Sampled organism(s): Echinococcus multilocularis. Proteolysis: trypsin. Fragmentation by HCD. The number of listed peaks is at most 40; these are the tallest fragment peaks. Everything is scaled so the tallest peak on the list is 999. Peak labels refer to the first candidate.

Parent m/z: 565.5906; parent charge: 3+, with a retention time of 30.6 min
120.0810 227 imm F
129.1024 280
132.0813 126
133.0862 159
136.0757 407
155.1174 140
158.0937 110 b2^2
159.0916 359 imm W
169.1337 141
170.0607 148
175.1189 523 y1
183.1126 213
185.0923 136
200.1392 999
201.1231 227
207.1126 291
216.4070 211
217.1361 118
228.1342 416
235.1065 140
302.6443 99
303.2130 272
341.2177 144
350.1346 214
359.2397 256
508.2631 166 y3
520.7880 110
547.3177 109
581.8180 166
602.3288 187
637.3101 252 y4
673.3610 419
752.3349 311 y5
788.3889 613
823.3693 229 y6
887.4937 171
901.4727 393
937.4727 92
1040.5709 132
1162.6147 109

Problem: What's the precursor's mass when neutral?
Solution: 1693.750 Da. Working: subtract the proton mass 1.00728 from the m/z, then multiply by 3.

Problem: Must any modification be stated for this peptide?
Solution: No, there is none to report.

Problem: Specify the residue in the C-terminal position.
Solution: R, that is, arginine.

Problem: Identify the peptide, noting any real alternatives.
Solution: WKQDQDAADEWFR (almost certain)

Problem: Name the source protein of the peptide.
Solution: Mitochondrial import receptor subunit tom70 (EmuJ_001104500, A0A068YET1), residues 511 to 523.